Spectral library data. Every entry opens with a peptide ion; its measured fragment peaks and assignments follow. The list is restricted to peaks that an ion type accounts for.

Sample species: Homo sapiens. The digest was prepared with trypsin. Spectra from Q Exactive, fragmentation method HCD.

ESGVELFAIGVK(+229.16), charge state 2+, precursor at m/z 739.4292
(532.37, 100) [y3]
(376.28, 58) [y1]
(645.45, 45) [y4]
(716.49, 45) [y5]
(863.56, 30) [y6]
(230.17, 27) [whole tag]
(475.35, 20) [y2]
(355.16, 17) [b4-H2O]
(274.10, 11) [b3]
(373.17, 10) [b4]
(256.09, 10) [b3-H2O]
(120.08, 10) [imm. F]
(976.64, 9) [y7]
(345.18, 9) [a4]
(484.21, 9) [b5-H2O]
(243.13, 8) [internal-EL]
(1105.69, 6) [y8]
(286.14, 6) [internal-GVE]
(215.14, 6) [internal-EL-CO]
(244.13, 5) [internal-SGV]
(157.10, 5) [internal-GV]
(199.07, 5) [b2-H2O]
(229.12, 5) [internal-VE]
(597.29, 5) [b6-H2O]
(233.17, 4) [internal-LF-CO]
(390.20, 4) [internal-ELF]
(261.16, 4) [internal-LF]
(372.19, 4) [internal-ELF-H2O]
(502.21, 4) [b5]
(217.08, 3) [b2]
(332.20, 3) [internal-LFA]
(219.11, 2) [internal-FA]
(225.12, 2) [internal-EL-H2O]
(474.22, 2) [a5]
(461.24, 2) [internal-ELFA]
(226.12, 2) [internal-SGV-H2O]
(242.15, 2) [internal-AIG]
Probability: 99%

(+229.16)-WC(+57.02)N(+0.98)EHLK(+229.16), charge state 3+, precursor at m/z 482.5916
(376.28, 100) [y1]
(489.36, 79) [y2]
(691.31, 71) [b3]
(230.17, 69) [whole tag]
(820.35, 36) [b4]
(792.35, 18) [a4]
(249.10, 16) [internal-EH-H2O]
(313.71, 16) [y3++]
(267.11, 12) [internal-EH]
(416.25, 12) [b1]
(576.28, 11) [b2]
(479.21, 7) [b5++]
(223.16, 7) [internal-HL-CO]
(626.42, 6) [y3]
(388.25, 6) [a1]
(369.23, 4) [y4-H2O++]
(548.29, 4) [a2]
(359.25, 2) [y1-NH3]
(251.15, 2) [internal-HL]
(159.09, 2) [imm. W]
Probability: 99%